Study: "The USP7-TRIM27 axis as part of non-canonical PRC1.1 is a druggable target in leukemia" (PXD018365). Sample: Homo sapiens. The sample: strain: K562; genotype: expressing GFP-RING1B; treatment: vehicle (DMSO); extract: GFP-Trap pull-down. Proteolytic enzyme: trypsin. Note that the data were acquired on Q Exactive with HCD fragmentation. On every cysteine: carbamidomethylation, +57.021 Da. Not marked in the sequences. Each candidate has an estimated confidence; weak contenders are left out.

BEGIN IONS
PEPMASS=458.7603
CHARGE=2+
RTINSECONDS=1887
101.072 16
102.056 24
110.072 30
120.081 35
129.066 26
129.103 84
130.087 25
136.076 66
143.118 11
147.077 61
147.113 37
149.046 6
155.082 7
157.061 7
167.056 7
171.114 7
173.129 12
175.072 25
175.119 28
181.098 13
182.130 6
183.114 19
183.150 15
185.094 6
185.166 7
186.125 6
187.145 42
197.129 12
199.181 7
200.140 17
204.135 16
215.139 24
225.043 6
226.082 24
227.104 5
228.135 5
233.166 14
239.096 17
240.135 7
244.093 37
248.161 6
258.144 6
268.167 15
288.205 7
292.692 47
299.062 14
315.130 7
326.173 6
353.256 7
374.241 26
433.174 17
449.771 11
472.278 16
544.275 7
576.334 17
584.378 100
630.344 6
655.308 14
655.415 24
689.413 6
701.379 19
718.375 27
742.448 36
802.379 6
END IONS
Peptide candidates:
1) SSSAPLGLGK - 0.99
Elemental formula: C39H69N11O14; Calculated monoisotopic mass: 915.5025 Da; Precursor mass error: +3.8 ppm; Bonds covered: 6 of 9; Taxon: Homo sapiens; Precursor neutral mass: 915.506 Da; Residues the ladder does not order: P5-L6, G7-L8
Peak annotations:
| m/z | ion |
|---|---|
| 129.103 | y1-H2O+ |
| 130.087 | y1-NH3+ |
| 147.077 | a2+ |
| 147.113 | y1+ |
| 157.061 | b2-H2O+ |
| 175.072 | b2+ |
| 186.125 | y2-H2O+ |
| 204.135 | y2+ |
| 228.135 | int. GLG |
| 244.093 | b3-H2O+ |
| 268.167 | int. PLG |
| 292.692 | y6++ |
| 315.130 | b4-H2O+ |
| 374.241 | y4+ |
| 584.378 | y6+ |
| 655.415 | y7+ |
| 742.448 | y8+ |